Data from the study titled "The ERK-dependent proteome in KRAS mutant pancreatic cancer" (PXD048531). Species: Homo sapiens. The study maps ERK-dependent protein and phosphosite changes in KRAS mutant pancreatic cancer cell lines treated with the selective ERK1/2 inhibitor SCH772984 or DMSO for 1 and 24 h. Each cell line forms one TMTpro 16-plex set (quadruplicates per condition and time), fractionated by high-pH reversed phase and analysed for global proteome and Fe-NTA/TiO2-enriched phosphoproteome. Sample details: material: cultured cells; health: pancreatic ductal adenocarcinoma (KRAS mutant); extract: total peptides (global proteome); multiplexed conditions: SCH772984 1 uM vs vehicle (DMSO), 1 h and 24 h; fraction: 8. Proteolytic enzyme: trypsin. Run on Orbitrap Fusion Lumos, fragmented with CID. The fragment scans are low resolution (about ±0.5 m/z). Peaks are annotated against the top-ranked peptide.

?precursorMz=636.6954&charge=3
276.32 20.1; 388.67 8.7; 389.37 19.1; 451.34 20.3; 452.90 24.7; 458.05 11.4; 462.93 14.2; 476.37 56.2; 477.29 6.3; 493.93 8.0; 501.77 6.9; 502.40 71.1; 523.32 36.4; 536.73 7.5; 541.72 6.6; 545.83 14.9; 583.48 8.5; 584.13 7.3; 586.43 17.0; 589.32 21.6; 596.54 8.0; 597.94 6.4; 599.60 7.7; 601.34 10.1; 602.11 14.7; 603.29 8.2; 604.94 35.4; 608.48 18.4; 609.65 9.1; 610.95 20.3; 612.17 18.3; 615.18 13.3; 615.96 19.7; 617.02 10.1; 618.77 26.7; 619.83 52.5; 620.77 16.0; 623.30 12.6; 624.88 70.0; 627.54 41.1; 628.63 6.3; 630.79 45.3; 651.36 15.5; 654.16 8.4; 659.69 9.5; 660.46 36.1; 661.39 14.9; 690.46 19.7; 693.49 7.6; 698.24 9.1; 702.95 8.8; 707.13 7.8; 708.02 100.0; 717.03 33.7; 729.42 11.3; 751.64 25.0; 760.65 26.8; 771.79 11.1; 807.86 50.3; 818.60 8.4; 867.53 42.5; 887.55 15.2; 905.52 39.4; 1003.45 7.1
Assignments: {"y2": 276.32, "y3": 389.37, "y4": 476.37, "y5": 589.32, "y6": 690.46, "y7": 818.60, "y8": 905.52, "b7": 1003.45, "b7^2": 502.40, "b8^2": 545.83, "b10^2": 660.46, "b11^2": 717.03, "b12^2": 760.65, "b14^2": 867.53, "b11-18^2": 708.02, "b12-18^2": 751.64, "b6-17 or y8-18": 887.55, "p-18^3": 630.79, "y4 iso1": 477.29}
Best candidate: (tmtpro)-VSAVDQVSQTISLTR
How sure: 99%
Alternative assignments: none close
Molecular formula: C75[13C]7H143N21[15N]2O28; Cleavages seen: 8 of 14; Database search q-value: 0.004; From protein: Enhancer of mRNA-decapping protein 3 (EDC3, Q96F86); Neutral mass: 1907.064 Da